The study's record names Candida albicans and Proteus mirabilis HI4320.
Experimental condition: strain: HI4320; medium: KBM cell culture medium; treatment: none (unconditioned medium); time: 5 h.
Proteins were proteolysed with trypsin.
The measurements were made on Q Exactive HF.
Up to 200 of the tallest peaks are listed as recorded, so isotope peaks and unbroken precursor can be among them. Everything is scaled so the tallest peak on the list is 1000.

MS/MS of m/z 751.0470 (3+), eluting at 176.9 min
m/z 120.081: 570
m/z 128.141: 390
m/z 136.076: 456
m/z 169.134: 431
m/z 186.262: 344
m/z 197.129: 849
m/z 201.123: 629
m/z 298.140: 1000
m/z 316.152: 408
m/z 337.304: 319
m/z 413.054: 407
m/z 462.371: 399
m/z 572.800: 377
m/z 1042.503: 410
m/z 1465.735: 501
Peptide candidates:
* DSLLDIEPVVQEMVEELHR - possible
Measured neutral mass: 2250.119 Da
Annotation:
  298.140 b3-18
  316.152 b3
  1042.503 y8
  1465.735 y12